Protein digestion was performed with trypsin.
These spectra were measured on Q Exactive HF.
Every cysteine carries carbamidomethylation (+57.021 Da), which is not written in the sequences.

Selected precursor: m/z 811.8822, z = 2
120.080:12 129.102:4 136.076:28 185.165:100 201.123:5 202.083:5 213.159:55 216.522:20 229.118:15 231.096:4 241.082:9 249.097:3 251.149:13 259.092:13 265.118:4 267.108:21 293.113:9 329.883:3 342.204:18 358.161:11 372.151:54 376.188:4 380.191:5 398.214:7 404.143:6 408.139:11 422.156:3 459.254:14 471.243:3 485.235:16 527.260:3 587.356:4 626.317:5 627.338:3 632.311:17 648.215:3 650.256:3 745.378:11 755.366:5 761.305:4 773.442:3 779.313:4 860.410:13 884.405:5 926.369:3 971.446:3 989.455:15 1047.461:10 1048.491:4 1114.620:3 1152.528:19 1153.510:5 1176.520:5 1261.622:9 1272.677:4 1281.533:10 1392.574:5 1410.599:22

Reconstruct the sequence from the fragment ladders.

Precursor m/z 811.8822 at 2+ works out to 1621.750 Da neutral mass.

Reading from the C-terminal end, the y series starts at water plus a proton (19.018):
y ion 372.151: +353.133 = a gap, not read here
y ion 485.235: +113.084 = L/I
y ion 632.311: +147.076 = F
y ion 745.378: +113.067 = L/I
y ion 860.410: +115.032 = D
y ion 989.455: +129.045 = E
y ion 1152.528: +163.073 = Y
y ion 1410.599: +258.071 = possibly E + E
Difference between MH+ and the last y ion: 212.16 = a gap, perhaps L/I + V

In the b series, reading runs from the N-terminus and begins at a proton (1.007):
b2 213.159: +212.152 = a gap, perhaps L/I + V
b3 342.204: +129.045 = E
b4 471.243: +129.039 = E

The steps fix [212.152 Da]EEYEDLFL[353.133 Da], where a mass stands for residues that they leave open. L is written for L/I.

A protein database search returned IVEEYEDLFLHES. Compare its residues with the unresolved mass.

IV weighs 212.152, for the gap of 212.152.
HES weighs 353.134, for the gap of 353.133.
Peptide mass: 1621.751 Da (calculated).

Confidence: firm, 99%
Identified fragments:
185.165 → a_2+
213.159 → b_2+
372.151 → y_3+
136.076 → Imm-Y
1410.599 → y_11+
267.108 → internal HE
1152.528 → y_9+
342.204 → b_3+
632.311 → y_5+
485.235 → y_4+
989.455 → y_8+
229.118 → internal VE
259.092 → internal EE
860.410 → y_7+
251.149 → internal LH
120.080 → Imm-F
358.161 → internal VEE
745.378 → y_6+
408.139 → internal YED
293.113 → internal EY
241.082 → internal EE-H2O
404.143 → internal EEY-H2O
380.191 → internal LHE
1392.574 → y_11-H2O+
201.123 → internal VE-CO
231.096 → internal EE-CO
376.188 → internal DLF
265.118 → internal EY-CO
527.260 → internal FLHE
971.446 → y_8-H2O+
471.243 → b_4+
249.097 → internal HE-H2O
422.156 → internal EEY